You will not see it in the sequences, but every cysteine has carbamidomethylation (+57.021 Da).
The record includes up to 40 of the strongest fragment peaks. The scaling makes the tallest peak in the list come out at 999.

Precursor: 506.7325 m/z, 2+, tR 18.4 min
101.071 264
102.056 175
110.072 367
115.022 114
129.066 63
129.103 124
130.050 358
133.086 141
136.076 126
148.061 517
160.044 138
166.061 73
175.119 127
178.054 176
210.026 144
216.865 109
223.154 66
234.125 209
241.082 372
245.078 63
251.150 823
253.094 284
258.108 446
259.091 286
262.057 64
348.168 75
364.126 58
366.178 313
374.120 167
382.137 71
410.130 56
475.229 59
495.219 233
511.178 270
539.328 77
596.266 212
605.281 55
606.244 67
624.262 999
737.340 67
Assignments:
101.071 → Imm-Q
102.056 → Imm-E
110.072 → Imm-H
130.050 → y1-18
148.061 → y1
223.154 → a2
245.078 → int(DE)
251.150 → b2
253.094 → int(HD)
258.108 → y2-18
259.091 → y2-17
348.168 → b3-18
364.126 → int(HDE-18)
366.178 → b3
374.120 → int(DEE)
382.137 → int(HDE)
495.219 → b4
511.178 → int(HDEE)
596.266 → a5
624.262 → b5
737.340 → b6
Match: LHDEEIQE
ID confidence: 99%
Modifications: none | Calculated monoisotopic mass: 1011.4509 Da | Bonds covered: 6 of 7 | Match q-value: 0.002 | Protein: Vimentin (Vim, P20152) | Organism: Mus musculus | Neutral mass: 1011.450 Da

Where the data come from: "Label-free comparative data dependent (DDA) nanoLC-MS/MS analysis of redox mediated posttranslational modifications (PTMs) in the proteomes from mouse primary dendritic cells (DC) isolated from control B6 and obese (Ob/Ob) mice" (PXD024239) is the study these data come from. Sample species: Mus musculus. Splenic dendritic cells (Flt3-L expanded) lysed; reduced (TCEP), alkylated (iodoacetamide), digested with Lys-C, trypsin and Glu-C; C18 desalted. Easy nLC 1000, 120 min gradient, Q Exactive HF positive DDA top15 HCD; technical duplicates. The peptides result from digestion with trypsin. The peptides were measured on Q Exactive HF.